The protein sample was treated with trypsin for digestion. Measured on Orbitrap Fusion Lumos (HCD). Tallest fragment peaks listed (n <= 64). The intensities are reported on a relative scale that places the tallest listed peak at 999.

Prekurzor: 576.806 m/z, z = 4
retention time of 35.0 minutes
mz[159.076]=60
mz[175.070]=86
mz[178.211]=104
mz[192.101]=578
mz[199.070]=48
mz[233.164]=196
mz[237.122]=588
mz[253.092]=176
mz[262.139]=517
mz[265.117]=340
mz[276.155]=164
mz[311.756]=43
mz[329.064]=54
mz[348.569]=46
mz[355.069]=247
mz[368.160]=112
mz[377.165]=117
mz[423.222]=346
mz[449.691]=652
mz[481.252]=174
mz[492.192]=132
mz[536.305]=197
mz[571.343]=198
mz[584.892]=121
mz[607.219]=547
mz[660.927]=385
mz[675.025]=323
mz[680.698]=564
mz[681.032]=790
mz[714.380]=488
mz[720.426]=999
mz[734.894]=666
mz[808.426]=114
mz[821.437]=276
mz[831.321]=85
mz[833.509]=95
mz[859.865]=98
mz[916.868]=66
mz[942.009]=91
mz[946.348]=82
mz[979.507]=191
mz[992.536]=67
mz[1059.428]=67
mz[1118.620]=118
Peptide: YTGTEQQHLKGNNIALIFEK
Posterior probability: 90%
Modifications: none | Formula: C103H162N28O32 | Theoretical neutral mass: 2303.1910 Da | Matched intensity: 41% | Observed mass: 2303.195 Da | Order not fixed by the main ion series: G3-K10, G11-N13, A15-L16, E19-K20
Peak annotations:
* 237.122 = a2
* 265.117 = b2
* 276.155 = y2
* 423.222 = y3
* 536.305 = y4
* 680.698 = y18^3
* 681.032 = y18^3 M+1
* 714.380 = y19^3
* 720.426 = y6
* 833.509 = y7
* 1118.620 = y10